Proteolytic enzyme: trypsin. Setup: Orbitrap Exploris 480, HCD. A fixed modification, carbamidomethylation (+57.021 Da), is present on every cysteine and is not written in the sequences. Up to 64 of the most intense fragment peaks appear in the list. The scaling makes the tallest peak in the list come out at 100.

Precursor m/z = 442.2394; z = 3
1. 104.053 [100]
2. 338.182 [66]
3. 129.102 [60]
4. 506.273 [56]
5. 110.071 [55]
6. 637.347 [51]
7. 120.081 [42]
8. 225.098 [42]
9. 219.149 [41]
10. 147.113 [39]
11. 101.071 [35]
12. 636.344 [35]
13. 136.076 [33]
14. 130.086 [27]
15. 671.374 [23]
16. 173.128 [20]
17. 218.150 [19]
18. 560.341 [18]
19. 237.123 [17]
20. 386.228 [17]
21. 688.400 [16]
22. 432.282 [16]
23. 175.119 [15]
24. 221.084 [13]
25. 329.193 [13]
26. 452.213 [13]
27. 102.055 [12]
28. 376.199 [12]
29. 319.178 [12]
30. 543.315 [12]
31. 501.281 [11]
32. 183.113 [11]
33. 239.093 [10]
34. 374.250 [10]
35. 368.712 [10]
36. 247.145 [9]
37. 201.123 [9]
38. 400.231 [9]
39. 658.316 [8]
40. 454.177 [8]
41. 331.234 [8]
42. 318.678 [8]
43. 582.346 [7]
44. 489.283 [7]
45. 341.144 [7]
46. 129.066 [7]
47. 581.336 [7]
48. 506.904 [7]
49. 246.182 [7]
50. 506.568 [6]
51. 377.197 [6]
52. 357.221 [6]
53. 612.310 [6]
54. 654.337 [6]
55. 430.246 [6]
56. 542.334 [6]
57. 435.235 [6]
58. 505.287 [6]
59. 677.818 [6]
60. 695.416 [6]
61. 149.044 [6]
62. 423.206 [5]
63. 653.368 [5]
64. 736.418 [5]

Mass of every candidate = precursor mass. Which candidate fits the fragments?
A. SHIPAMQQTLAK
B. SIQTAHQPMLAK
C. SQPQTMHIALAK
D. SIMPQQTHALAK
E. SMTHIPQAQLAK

Pick A, SHIPAMQQTLAK.

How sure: firm, 99%
Peak annotations: 147.113 [y(1)], 218.150 [y(2)], 331.234 [y(3)], 432.282 [y(4)], 560.341 [y(5)], 688.400 [y(6)], 225.098 [b(2)], 338.182 [b(3)], 435.235 [b(4)], 506.273 [b(5)], 129.102 [y(1)-H2O], 130.086 [y(1)-NH3], 201.123 [y(2)-NH3], 542.334 [y(5)-H2O], 543.315 [y(5)-NH3], 671.374 [y(6)-NH3], 101.071 [Imm-Q], 104.053 [Imm-M], 110.071 [Imm-H]